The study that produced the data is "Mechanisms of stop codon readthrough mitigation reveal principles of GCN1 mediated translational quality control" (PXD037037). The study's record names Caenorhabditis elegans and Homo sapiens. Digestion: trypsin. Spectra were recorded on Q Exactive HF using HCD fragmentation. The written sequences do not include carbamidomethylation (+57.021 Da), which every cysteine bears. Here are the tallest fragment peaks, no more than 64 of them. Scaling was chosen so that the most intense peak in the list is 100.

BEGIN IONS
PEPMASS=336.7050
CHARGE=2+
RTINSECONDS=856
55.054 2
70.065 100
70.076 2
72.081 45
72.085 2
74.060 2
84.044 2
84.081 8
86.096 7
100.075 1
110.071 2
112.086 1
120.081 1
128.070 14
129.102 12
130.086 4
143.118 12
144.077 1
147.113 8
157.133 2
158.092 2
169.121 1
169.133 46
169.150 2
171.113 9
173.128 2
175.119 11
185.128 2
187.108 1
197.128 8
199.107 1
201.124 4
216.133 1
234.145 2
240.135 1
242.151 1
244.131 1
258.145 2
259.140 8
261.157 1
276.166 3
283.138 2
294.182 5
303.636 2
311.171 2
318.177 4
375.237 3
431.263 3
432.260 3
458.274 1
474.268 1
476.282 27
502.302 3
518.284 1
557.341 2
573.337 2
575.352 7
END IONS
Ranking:
1. VAAINGK, probability 0.40
2. VAALNGK, probability 0.40
3. LAGIGNK, probability 0.15
Observed mass: 671.395 Da
Labelled peaks for the leading candidate: y1 at 147.113 | y3 at 318.177 | y4 at 431.263 | y4++ at 216.133 | y5 at 502.302 | y6 at 573.337 | b2 at 171.113 | b3 at 242.151 | y1-H2O at 129.102 | y1-NH3 at 130.086 | y2-NH3 at 187.108 | a2 at 143.118 | immonium V at 72.081 | immonium K-NH3 at 84.081 | immonium L/I at 86.096